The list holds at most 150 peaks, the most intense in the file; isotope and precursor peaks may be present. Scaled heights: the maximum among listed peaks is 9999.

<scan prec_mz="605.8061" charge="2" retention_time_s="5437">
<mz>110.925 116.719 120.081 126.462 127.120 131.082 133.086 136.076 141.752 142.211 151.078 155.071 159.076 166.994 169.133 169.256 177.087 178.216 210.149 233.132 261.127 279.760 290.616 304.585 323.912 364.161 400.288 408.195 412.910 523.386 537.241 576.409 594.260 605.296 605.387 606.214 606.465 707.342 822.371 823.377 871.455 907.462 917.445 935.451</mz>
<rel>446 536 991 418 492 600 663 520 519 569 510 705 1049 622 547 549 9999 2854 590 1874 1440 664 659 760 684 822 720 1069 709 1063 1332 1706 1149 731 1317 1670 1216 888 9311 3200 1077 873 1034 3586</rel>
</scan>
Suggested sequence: M[+15.9949]LFEGLDLVSA
Estimated probability: 0.99
Modifications: oxidation on M1; Theoretical neutral mass: 1209.5951 Da; Error: +2.1 ppm; Matched intensity: 62%; Backbone bonds with an ion: 8 of 10; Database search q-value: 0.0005; Protein match: Cytochrome P450 26B1 (CYP26B1, Q9NR63); Position in protein: 1-11; Protein's organism: Homo sapiens; Measured neutral mass: 1209.598 Da; Residues the ladder does not order: M1-L2, S10-A11
Ions assigned: {"120.081": "immonium F", "159.076": "y2-H2O", "177.087": "y2", "233.132": "a2", "261.127": "b2", "408.195": "b3", "537.241": "b4", "594.260": "b5", "707.342": "b6", "822.371": "b7", "823.377": "b7 M+1", "871.455": "b8-CH4SO", "907.462": "a8", "917.445": "b8-H2O", "935.451": "b8"}

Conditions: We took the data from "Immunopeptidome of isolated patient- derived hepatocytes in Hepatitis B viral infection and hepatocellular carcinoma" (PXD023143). Sample source (organism): Homo sapiens. Data were acquired on peptides that had not been treated with a protease. The mass spectrometer used was Orbitrap Fusion Lumos, with HCD as the fragmentation method.